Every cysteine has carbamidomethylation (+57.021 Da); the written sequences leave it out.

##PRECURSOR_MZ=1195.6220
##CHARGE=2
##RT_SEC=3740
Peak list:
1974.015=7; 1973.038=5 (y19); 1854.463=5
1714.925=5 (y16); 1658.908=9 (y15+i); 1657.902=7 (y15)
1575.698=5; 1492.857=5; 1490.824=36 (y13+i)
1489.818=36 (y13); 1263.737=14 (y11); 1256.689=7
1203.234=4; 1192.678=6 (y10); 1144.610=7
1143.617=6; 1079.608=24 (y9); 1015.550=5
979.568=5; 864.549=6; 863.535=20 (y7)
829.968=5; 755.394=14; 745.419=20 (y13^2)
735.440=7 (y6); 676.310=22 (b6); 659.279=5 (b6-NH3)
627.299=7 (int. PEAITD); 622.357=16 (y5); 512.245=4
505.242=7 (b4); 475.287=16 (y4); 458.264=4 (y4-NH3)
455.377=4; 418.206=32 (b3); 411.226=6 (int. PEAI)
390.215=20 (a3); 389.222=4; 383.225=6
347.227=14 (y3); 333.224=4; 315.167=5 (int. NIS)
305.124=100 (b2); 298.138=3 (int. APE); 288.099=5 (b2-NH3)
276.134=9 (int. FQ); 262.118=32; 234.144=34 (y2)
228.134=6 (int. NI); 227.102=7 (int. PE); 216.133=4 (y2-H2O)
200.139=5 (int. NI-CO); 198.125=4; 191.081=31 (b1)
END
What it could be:
1) [+43.0058]-FNISNGGPAPEAITDKIFQISK [0.99]
Elemental formula: C107H168N28O34; Error: +0.7 ppm; Cleavages seen: 16 of 21; Organism: Homo sapiens; Neutral mass: 2389.229 Da; Stretches of unproven order: N5-G6, P8-A9, P10-E11, T14-D15, S21-K22

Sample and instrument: The sample was sourced from Homo sapiens. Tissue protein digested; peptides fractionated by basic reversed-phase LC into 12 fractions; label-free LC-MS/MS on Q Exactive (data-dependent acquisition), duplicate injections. Conditions of this sample: material: lung tissue; clinical group: lung squamous cell carcinoma tumor; method: label-free LC-MS/MS, Q Exactive, basic reversed-phase fractionation; fraction: bRPLC fraction 01. Enzymatic digestion was performed using trypsin. Fragmentation was carried out by HCD.